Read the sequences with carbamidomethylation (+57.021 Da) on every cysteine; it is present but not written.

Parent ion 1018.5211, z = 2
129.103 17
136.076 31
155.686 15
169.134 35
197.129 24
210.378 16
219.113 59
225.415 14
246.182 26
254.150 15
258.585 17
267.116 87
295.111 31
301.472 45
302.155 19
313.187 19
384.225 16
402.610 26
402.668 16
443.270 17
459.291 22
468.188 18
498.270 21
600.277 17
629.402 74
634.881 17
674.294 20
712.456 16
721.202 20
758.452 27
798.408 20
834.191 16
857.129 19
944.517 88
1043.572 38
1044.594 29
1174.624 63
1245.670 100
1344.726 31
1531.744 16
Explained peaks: 246.182: y2 +VK | 459.291: y4 +NV | 629.402: y6 +GL | 758.452: y7 +E | 944.517: y8 +W | 1043.572: y9 +V | 1174.624: y10 +M | 1245.670: y11 +A | 1344.726: y12 +V | 295.111: b2 +YM | 129.103: y1-H2O | 674.294: b7-H2O | 267.116: a2 | 169.134: internal PV-CO | 197.129: internal PV | 254.150: internal GPV | 302.155: internal VAM | 313.187: internal NVV | 384.225: internal GLNV | 498.270: internal PVVAM | 136.076: imm. Y
First choice: YMGSGPVVAMVWEGLNVVK - almost certain, 99%
PTMs: none; Monoisotopic mass: 2035.0271 Da; Precursor error: +0.3 ppm; Matched intensity: 66%; Backbone bonds with an ion: 10 of 18; Measured neutral mass: 2035.028 Da; Residues the ladder does not order: Y1-M2, G3-V7, G14-L15, N16-V17, V18-K19

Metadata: The sample analysed here came from Sus scrofa domesticus. Protease used: trypsin. Mass spectrometer: Q Exactive HF. Fragmentation method: HCD.